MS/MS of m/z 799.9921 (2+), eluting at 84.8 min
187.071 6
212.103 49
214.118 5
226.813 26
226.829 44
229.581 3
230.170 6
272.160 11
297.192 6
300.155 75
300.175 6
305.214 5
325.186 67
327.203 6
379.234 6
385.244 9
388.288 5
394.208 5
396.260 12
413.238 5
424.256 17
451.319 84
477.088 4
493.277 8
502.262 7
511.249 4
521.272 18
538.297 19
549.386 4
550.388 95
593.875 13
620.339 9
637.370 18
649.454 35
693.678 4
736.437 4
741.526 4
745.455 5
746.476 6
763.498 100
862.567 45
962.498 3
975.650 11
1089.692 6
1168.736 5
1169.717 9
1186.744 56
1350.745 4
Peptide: ADLIPNLVNVVK[+304.2071] (99%)
Molecular formula: C67[13C]7H128N16[15N]2O20; Monoisotopic mass: 1597.9728 Da; Intensity explained: 79%; Observed mass: 1597.970 Da; Order taken from the database: A1-D2
Matched peaks:
187.07	b2
212.10	internal PN
214.12	internal VN
272.16	a3
300.16	b3
305.21	tag ion
325.19	internal IPN
327.20	internal NLV
385.24	a4
413.24	b4
424.26	internal PNLV
451.32	y1
538.30	internal PNLVN
550.39	y2
593.88	y8++
637.37	internal PNLVNV
649.45	y3
746.48	y4-NH3
763.50	y4
862.57	y5
975.65	y6
1089.69	y7
1169.72	y8-NH3
1186.74	y8

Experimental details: The proteins had been digested by trypsin. Spectra from Orbitrap Fusion Lumos.